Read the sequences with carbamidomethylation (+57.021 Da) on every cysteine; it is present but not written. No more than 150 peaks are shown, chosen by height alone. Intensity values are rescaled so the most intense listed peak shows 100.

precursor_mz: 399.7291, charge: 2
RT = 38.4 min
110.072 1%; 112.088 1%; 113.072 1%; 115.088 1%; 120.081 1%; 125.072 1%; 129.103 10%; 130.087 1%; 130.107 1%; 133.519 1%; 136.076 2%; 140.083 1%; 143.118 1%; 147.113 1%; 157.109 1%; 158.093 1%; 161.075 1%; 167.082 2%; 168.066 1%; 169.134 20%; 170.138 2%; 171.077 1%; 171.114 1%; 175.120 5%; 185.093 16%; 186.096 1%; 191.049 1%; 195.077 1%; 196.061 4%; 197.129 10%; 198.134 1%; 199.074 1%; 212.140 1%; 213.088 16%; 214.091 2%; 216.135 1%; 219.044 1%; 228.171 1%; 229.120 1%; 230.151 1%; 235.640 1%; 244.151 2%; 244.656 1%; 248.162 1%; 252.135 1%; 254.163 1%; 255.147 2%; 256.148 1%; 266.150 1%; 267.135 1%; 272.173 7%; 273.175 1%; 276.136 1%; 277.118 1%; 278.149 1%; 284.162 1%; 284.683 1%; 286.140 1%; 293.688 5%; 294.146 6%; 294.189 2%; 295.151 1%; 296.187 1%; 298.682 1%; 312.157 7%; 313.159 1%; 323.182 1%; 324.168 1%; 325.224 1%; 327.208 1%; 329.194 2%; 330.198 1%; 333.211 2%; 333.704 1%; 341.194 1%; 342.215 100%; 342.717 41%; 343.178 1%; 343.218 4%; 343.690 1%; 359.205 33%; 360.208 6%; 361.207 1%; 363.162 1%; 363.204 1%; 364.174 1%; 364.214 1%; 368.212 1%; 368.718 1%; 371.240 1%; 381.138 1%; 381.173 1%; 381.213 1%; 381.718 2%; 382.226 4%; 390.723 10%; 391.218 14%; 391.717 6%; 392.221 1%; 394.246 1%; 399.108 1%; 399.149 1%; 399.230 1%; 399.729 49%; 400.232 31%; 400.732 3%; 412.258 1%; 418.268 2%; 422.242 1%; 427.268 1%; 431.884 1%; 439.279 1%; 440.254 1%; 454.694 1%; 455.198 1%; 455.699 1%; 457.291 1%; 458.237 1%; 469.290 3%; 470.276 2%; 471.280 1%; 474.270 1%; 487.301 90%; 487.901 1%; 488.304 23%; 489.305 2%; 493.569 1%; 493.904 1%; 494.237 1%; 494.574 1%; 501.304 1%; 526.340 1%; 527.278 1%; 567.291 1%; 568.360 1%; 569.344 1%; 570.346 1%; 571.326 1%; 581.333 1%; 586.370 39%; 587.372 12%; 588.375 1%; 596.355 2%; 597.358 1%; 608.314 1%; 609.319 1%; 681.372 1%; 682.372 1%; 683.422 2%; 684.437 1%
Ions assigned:
  175.120 y1 +R
  272.173 y2 +P
  359.205 y3 +S
  487.301 y4 +K
  244.151 y4^2
  586.370 y5 +V
  293.688 y5^2
  683.422 y6 +P
  342.215 y6^2
  213.088 b2 +DP
  312.157 b3 +V
  440.254 b4 +K
  157.109 y1-H2O
  158.093 y1-NH3
  254.163 y2-H2O
  255.147 y2-NH3
  341.194 y3-H2O
  469.290 y4-H2O
  470.276 y4-NH3
  235.640 y4-NH3^2
  568.360 y5-H2O
  569.344 y5-NH3
  284.683 y5-H2O^2
  333.211 y6-H2O^2
  333.704 y6-NH3^2
  195.077 b2-H2O
  294.146 b3-H2O
  422.242 b4-H2O
  185.093 a2
  284.162 a3
  412.258 a4
  390.723 precursor-H2O^2
  391.218 precursor-NH3^2
  399.729 precursor^2
  169.134 int. PV-CO
  197.129 int. PV
  216.135 int. KS
  228.171 int. VK
  325.224 int. PVK
  112.088 immonium R-NH3
  170.138 int. PV-CO isotope
  186.096 a2 isotope
  198.134 int. PV isotope
  214.091 b2 isotope
  256.148 y2-NH3 isotope
  273.175 y2 isotope
  294.189 y5^2 isotope
  295.151 b3-H2O isotope
  313.159 b3 isotope
  342.717 y6^2 isotope
  343.218 y6^2 2nd isotope
  360.208 y3 isotope
  391.717 precursor-NH3^2 isotope
  392.221 precursor-NH3^2 2nd isotope
  400.232 precursor^2 isotope
  400.732 precursor^2 2nd isotope
  471.280 y4-NH3 isotope
  488.304 y4 isotope
  489.305 y4 2nd isotope
  570.346 y5-NH3 isotope
  587.372 y5 isotope
  588.375 y5 2nd isotope
ID: DPVKSPR, 99%
Mods: none; Molecular formula: C34H59N11O11; Calculated mass: 797.4396 Da; Mass error: +5.1 ppm; Intensity explained: 89%; Bond coverage: 6 of 6; Source protein: Probable methyltransferase-like protein 25 (METTL25, Q8N6Q8); Position in protein: 586-592; Species: Homo sapiens; Neutral mass: 797.444 Da; Order not shown by the fragments: none

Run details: Organism(s): Homo sapiens. Fragment ions were generated by HCD.